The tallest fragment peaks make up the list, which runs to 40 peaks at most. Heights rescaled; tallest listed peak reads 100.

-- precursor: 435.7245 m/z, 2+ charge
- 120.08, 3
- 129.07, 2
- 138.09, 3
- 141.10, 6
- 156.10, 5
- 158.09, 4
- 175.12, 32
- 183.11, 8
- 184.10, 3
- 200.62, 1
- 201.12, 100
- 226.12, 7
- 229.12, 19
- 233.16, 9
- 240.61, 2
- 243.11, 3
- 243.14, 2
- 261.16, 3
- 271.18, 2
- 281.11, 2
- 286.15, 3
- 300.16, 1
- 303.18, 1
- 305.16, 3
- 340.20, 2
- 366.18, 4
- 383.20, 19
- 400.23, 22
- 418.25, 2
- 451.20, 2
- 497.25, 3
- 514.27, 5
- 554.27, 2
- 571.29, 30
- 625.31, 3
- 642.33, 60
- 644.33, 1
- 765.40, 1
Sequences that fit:
1. DLAGNPQR, confident, 99%
Mods: none
Monoisotopic mass: 869.4355 Da
Intensity explained: 83%
Bond coverage: 6 of 7
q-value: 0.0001
Source protein: Mucin-2 (Fcgbpl1, E9PVG8)
Species: Mus musculus
Precursor neutral mass: 869.434 Da
Peak annotations: [(175.12, "y1"), (303.18, "y2"), (400.23, "y3"), (514.27, "y4"), (571.29, "y5"), (286.15, "y5^2"), (642.33, "y6"), (229.12, "b2"), (300.16, "b3"), (158.09, "y1-17"), (383.20, "y3-17"), (497.25, "y4-17"), (554.27, "y5-17"), (625.31, "y6-17"), (201.12, "a2"), (129.07, "internal AG"), (226.12, "internal PQ"), (243.11, "internal AGN")]

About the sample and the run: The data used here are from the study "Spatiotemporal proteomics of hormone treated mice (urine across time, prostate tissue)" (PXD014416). In terms of species, the sample is from Mus musculus. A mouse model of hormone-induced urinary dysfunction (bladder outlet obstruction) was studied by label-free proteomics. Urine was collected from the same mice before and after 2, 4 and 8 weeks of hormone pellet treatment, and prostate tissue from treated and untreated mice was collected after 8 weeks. Conditions of this sample: material: prostate; treatment: untreated; time: 8 weeks. The peptides come from proteins digested with trypsin. Recorded with HCD fragmentation (instrument: Q Exactive).